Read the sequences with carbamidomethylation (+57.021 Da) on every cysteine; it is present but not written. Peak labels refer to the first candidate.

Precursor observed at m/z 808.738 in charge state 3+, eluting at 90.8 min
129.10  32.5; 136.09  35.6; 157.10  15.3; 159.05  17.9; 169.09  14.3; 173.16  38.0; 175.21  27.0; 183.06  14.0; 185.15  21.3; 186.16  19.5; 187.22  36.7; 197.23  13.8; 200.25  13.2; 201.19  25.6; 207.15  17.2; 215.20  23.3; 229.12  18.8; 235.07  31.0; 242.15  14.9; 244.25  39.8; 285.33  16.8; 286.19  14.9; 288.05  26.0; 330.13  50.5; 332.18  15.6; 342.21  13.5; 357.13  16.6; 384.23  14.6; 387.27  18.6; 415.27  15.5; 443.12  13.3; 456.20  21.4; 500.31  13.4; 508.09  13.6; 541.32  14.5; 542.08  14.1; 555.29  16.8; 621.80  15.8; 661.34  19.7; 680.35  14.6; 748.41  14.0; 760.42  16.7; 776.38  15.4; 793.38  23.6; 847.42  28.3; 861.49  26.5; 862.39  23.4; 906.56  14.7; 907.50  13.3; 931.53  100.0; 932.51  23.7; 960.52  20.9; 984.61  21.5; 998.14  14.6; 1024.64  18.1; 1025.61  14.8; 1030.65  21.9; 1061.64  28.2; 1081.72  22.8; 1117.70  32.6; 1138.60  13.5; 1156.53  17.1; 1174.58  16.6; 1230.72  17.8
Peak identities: 244.25 -> y2; 357.13 -> y3; 760.42 -> y8; 861.49 -> y9; 1024.64 -> y10; 235.07 -> b2; 1156.53 -> b11; 129.10 -> y1-H2O; 443.12 -> b4-H2O; 207.15 -> a2; 1138.60 -> b11-H2O or y11-NH3; 136.09 -> imm. Y; 1025.61 -> y10 iso1
Sequence: YAEPPPESTAIIMYTSGTTGLPK, probability 0.90
Modified residues: none | Theoretical neutral mass: 2423.1930 Da | Protein match: Acyl-CoA synthase (MSMEG_5114, A0R2H4) | Location: 124-146 | Species: Mycolicibacterium smegmatis | Measured neutral mass: 2423.192 Da | Order taken from the database: Y1-A2, E3-I11, I12-M13, S16-G20, P22-K23

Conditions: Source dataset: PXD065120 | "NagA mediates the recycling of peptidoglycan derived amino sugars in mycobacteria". Source organism: Mycolicibacterium smegmatis. Whole-cell proteomics of Mycobacterium smegmatis wild type and a nagA deletion mutant grown in 7H9 medium to mid-exponential phase. The study asks how loss of the GlcNAc-6-P deacetylase NagA changes cell wall related protein abundance. Experimental condition: material: whole cells; medium: Middlebrook 7H9; time: mid-exponential phase (OD600 0.8); genotype: wild type. The sample was digested using trypsin. The experiment used Orbitrap Fusion as its mass spectrometer. Fragment tolerance: 0.5 m/z.